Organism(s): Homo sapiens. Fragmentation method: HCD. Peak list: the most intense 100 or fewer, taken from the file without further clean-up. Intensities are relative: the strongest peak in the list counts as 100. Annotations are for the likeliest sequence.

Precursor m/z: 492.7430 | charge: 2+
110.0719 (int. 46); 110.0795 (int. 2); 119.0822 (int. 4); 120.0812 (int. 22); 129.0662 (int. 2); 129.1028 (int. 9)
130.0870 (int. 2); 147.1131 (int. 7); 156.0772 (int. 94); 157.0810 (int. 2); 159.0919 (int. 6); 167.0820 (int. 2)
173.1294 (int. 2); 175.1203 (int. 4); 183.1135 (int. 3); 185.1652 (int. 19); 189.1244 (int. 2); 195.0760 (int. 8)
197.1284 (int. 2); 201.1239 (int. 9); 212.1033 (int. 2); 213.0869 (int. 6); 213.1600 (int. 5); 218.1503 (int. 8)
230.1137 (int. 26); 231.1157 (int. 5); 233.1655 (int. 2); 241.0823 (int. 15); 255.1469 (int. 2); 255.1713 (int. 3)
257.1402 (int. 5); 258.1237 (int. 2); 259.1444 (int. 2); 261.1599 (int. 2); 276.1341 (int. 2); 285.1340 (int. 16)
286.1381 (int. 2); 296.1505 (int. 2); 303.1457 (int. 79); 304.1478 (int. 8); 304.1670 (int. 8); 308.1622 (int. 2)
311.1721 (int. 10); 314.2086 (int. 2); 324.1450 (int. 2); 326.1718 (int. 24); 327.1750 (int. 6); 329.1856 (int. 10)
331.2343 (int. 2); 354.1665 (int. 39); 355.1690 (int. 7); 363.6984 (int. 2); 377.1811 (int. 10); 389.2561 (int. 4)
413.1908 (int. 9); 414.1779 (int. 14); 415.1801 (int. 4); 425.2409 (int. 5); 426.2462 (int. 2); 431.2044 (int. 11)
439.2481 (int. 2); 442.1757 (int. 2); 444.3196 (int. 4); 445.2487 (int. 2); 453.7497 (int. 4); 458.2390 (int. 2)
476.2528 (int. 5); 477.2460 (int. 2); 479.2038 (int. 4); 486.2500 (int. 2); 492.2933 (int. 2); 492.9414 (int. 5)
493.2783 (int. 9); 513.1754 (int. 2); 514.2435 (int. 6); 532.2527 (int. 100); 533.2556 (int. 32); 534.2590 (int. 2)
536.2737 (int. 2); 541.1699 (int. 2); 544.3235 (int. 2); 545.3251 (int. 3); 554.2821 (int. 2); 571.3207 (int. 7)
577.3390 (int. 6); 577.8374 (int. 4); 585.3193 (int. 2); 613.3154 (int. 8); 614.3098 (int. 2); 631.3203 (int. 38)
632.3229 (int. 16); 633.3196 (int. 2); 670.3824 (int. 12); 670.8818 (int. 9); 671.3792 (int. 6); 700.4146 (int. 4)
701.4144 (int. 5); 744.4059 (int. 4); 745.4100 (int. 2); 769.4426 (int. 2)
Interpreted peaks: [(532.2527, "y4"), (156.0772, "y1"), (303.1457, "y2"), (110.0719, "Imm-H"), (354.1665, "b3"), (631.3203, "y5"), (533.2556, "y4 M+1"), (230.1137, "int(TQ)"), (326.1718, "a3"), (120.0812, "Imm-F"), (185.1652, "int(IV-CO)"), (632.3229, "y5 M+1"), (285.1340, "y2-H2O"), (241.0823, "b2"), (414.1779, "y3-NH3"), (431.2044, "y3"), (377.1811, "int(TQF)"), (413.1908, "y3-H2O"), (201.1239, "int(VT)"), (304.1478, "y2 M+1"), (613.3154, "y5-H2O"), (355.1690, "b3 M+1"), (514.2435, "y4-H2O"), (213.0869, "a2"), (327.1750, "a3 M+1"), (213.1600, "int(IV)"), (476.2528, "int(VTQF)"), (231.1157, "int(TQ) M+1"), (744.4059, "y6"), (415.1801, "y3-NH3 M+1"), (183.1135, "int(VT-H2O)"), (157.0810, "y1 M+1"), (536.2737, "b5-H2O"), (534.2590, "y4 M+2"), (554.2821, "b5"), (363.6984, "y6-H2O²⁺"), (173.1294, "int(VT-CO)"), (212.1033, "int(TQ-H2O)"), (286.1381, "y2-H2O M+1"), (276.1341, "int(QF)"), (314.2086, "int(IVT)"), (745.4100, "y6 M+1")]
Candidate peptides:
1. [-17.0265]-QEIVTQFH, confident, 99%
Mods: cyclisation to pyroglutamate on the N-terminus; Theoretical neutral mass: 983.4712 Da; Precursor error: +0.2 ppm; Explained intensity: 75%; Cleavages seen: 6 of 7; Source protein: NAD-capped RNA hydrolase NUDT12 (NUDT12, Q9BQG2); Species: Homo sapiens; Neutral mass: 983.471 Da; Residues the ladder does not order: Q1-E2